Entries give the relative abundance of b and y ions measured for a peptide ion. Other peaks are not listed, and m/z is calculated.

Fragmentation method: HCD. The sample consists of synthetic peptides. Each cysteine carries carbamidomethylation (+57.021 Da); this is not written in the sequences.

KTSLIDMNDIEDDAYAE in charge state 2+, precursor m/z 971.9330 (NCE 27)
219.098 (int. 100) <y2>
543.350 (int. 65) <b5>
745.838 (int. 61) <b13^2+>
382.161 (int. 50) <y3>
148.060 (int. 36) <y1>
781.356 (int. 36) <b14^2+>
1131.571 (int. 31) <b10>
1018.487 (int. 24) <b9>
658.377 (int. 23) <b6>
789.417 (int. 18) <b7>
430.266 (int. 16) <b4>
630.811 (int. 11) <b11^2+>
1260.614 (int. 10) <b11>
688.324 (int. 9) <b12^2+>
903.460 (int. 9) <b8>
509.747 (int. 8) <b9^2+>
230.150 (int. 6) <b2>
317.182 (int. 5) <b3>
453.198 (int. 5) <y4>
566.289 (int. 5) <b10^2+>
812.294 (int. 5) <y7>
862.888 (int. 5) <b15^2+>
898.406 (int. 3) <b16^2+>
568.225 (int. 2) <y5>
683.252 (int. 2) <y6>
1375.641 (int. 2) <b12>
925.379 (int. 1) <y8>

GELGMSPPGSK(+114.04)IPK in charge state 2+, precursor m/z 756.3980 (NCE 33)
937.547 (int. 100) <y8>
469.277 (int. 35) <y8^2+>
1024.579 (int. 32) <y9>
840.494 (int. 30) <y7>
244.166 (int. 19) <y2>
187.071 (int. 17) <b2>
357.177 (int. 11) <b4>
300.155 (int. 9) <b3>
1212.641 (int. 9) <y11>
147.113 (int. 8) <y1>
420.751 (int. 8) <y7^2+>
575.249 (int. 5) <b6>
743.441 (int. 5) <y6>
1155.619 (int. 5) <y10>
357.250 (int. 2) <y3>
512.793 (int. 2) <y9^2+>

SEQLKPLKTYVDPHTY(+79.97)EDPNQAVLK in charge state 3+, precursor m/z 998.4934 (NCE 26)
796.361 (int. 100) <y13^2+>
1402.758 (int. 36) <b12>
1204.580 (int. 16) <y20^2+>
769.457 (int. 14) <y7>
1113.012 (int. 10) <b18^2+>
345.140 (int. 7) <b3>
458.225 (int. 5) <b4>
260.197 (int. 4) <y2>
701.882 (int. 3) <b12^2+>
747.835 (int. 3) <y12^2+>
1035.464 (int. 3) <y17^2+>
1357.604 (int. 3) <y11>
818.938 (int. 2) <b14^2+>
853.875 (int. 2) <y14^2+>
869.462 (int. 2) <b15^2+>
1256.556 (int. 2) <y10>
1268.628 (int. 2) <y21^2+>
1282.589 (int. 2) <b21^2+>
1318.107 (int. 2) <b22^2+>
1367.642 (int. 2) <b23^2+>
147.113 (int. 1) <y1>
359.265 (int. 1) <y3>
903.409 (int. 1) <y15^2+>
1287.731 (int. 1) <b11>
1424.184 (int. 1) <b24^2+>
1591.715 (int. 1) <y13>

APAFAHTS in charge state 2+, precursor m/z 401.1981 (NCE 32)
169.097 (int. 100) <b2>
633.299 (int. 95) <y6>
365.680 (int. 88) <y7^2+>
344.156 (int. 74) <y3>
562.262 (int. 53) <y5>
207.098 (int. 32) <y2>
387.203 (int. 23) <b4>
415.194 (int. 23) <y4>
730.352 (int. 14) <y7>
240.134 (int. 11) <b3>
458.240 (int. 5) <b5>
106.050 (int. 4) <y1>

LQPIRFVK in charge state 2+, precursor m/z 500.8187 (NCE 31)
759.488 (int. 100) <y6>
380.247 (int. 26) <y6^2+>
242.150 (int. 24) <b2>
147.113 (int. 3) <y1>
549.351 (int. 2) <y4>
854.525 (int. 2) <b7>
662.435 (int. 1) <y5>

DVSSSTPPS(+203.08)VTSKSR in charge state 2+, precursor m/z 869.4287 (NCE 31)
1161.611 (int. 100) <y9>
581.309 (int. 58) <y9^2+>
215.103 (int. 16) <b2>
1064.558 (int. 14) <y8>
1262.659 (int. 12) <y10>
302.135 (int. 9) <b3>
1349.691 (int. 7) <y11>
389.167 (int. 4) <b4>
577.246 (int. 4) <b6>
762.381 (int. 4) <y13^2+>
1436.723 (int. 4) <y12>
477.278 (int. 3) <y4>
578.326 (int. 3) <y5>
631.833 (int. 3) <y10^2+>
718.865 (int. 3) <y12^2+>
1523.755 (int. 3) <y13>
262.151 (int. 1) <y2>
476.199 (int. 1) <b5>
967.505 (int. 1) <y7>

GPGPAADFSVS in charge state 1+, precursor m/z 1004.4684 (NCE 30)
380.193 (int. 100) <b5>
451.230 (int. 93) <b6>
566.257 (int. 77) <b7>
713.325 (int. 39) <b8>
899.426 (int. 36) <b10>
793.373 (int. 32) <y8>
309.156 (int. 30) <b4>
155.081 (int. 28) <b2>
800.357 (int. 27) <b9>
212.103 (int. 19) <b3>
850.394 (int. 16) <y9>
947.447 (int. 15) <y10>

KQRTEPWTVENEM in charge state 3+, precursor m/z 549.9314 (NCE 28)
150.058 (int. 100) <y1>
685.347 (int. 92) <b11^2+>
749.868 (int. 91) <b12^2+>
628.325 (int. 71) <b10^2+>
563.804 (int. 58) <b9^2+>
514.270 (int. 37) <b8^2+>
463.746 (int. 13) <b7^2+>
643.352 (int. 13) <b5>
926.484 (int. 8) <b7>
393.144 (int. 6) <y3>
279.101 (int. 5) <y2>
1027.532 (int. 4) <b8>
1126.600 (int. 4) <b9>
322.180 (int. 2) <b5^2+>